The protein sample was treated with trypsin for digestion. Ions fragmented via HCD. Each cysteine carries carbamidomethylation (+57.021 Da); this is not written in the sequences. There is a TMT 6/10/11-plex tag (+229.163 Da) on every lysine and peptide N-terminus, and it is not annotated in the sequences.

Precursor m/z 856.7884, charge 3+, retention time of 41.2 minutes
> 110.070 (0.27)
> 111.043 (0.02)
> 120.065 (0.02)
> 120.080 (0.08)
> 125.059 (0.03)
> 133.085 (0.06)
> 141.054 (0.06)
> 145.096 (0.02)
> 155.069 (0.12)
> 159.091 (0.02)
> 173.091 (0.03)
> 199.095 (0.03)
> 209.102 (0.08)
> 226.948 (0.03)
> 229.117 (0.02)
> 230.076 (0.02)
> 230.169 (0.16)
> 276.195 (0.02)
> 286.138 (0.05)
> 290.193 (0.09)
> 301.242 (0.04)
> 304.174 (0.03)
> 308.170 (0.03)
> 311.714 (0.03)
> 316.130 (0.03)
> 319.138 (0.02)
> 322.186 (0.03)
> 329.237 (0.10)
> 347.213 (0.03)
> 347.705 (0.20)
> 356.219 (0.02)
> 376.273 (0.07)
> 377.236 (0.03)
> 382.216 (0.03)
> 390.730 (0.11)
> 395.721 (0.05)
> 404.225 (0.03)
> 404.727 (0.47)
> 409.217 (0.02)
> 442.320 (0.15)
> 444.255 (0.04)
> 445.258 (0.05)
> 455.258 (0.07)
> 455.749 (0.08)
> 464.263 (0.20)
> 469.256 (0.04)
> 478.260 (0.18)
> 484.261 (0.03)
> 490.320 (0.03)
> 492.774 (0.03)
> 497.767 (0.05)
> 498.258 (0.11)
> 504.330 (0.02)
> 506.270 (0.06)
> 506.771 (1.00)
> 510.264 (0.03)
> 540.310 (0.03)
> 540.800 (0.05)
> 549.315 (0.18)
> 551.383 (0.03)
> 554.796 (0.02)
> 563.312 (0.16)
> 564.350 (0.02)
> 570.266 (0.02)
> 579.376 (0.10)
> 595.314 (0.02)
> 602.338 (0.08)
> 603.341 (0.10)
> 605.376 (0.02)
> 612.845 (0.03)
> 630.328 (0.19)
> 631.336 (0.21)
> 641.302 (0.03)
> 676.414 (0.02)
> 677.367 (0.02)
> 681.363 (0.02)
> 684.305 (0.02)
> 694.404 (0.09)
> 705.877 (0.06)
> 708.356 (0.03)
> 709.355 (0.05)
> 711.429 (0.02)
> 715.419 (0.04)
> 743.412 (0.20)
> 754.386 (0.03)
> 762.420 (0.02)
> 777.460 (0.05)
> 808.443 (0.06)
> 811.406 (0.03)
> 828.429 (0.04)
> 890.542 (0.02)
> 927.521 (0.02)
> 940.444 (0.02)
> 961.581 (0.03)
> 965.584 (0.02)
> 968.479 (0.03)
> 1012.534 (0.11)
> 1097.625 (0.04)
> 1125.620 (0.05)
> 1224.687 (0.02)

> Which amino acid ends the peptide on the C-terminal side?
Threonine, written T.

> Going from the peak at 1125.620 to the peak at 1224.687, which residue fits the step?
Here the gap is 99.067, a match for valine (V) with its residue mass of 99.068.

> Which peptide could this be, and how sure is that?
VIHDNFGIVEGLMTTVHAITAT
Estimated probability: 99%

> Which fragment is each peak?
y1 +T	120.065
b1 +V	329.237
b2 +I	442.320
b3 +H	579.376
b3 2+	290.193
b4 +D	694.404
b4 2+	347.705
b5 +N	808.443
b5 2+	404.727
b6 2+ +F	478.260
b7 +G	1012.534
b7 2+	506.771
b8 +I	1125.620
b8 2+	563.312
b9 +V	1224.687
b9 2+	612.845
b10 2+ +E	677.367
b11 2+ +G	705.877
b12 2+ +L	762.420
y2-H2O	173.091
y6-H2O	595.314
b5-H2O 2+	395.721
b6-H2O 2+	469.256
b7-H2O 2+	497.767
b7-NH3 2+	498.258
b8-NH3 2+	554.796
a1	301.242
a3	551.383
a8	1097.625
int. HA	209.102
int. VE	229.117
int. DN	230.076
int. VEG	286.138
int. VHA	308.170
int. NFG	319.138
int. HAI	322.186
int. TVHA	409.217
imm. H	110.070
imm. F	120.080
tag ion	230.169

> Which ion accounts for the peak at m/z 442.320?
m/z 442.320 is b2: the first 2 residues (VI), charge 1+.

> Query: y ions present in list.
y1.

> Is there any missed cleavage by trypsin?
Missed sites: 0.

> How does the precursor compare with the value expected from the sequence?
m/z calculated: 856.7946. Resulting error: -7.3 ppm.